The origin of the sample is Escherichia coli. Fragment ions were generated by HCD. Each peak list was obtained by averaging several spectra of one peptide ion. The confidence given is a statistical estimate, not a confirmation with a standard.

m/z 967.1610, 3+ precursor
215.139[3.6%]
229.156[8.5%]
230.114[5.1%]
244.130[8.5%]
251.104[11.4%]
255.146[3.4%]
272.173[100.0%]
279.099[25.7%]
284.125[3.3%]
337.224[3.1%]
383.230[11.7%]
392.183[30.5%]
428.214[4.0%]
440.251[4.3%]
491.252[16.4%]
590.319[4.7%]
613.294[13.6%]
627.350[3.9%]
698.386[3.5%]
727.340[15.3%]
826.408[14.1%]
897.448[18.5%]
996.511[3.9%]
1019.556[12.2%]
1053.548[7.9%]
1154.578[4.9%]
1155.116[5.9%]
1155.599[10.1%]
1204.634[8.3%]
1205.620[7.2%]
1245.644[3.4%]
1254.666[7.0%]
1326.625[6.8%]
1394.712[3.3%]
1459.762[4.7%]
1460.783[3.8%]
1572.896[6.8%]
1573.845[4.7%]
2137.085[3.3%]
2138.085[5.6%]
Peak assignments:
y2 +PR	272.173
y5 +PED	613.294
y6 +N	727.340
y7 +V	826.408
y8 +A	897.448
y9 +V	996.511
y10 +G	1053.548
y11 +T	1154.578
y13 +GD	1326.625
y20	2138.085
y22++ +AT	1155.599
y24++ +VV	1254.666
b2 +DY	279.099
b3 +L	392.183
b4 +V	491.252
b5 +V	590.319
b13	1460.783
b14 +L	1573.845
y2-NH3	255.146
y24-H2O++	1245.644
a2	251.104
internal TL	215.139
Candidate peptides:
#1 DYLVVATTR(cit)PETLLGDTGVAVNPEDPR: 0.99
Mods: citrullination on R9
Molecular formula: C126H203N33O45
Bond coverage: 15 of 26
From protein: Valine--tRNA ligase (valS, P07118)
Position in protein: 215-241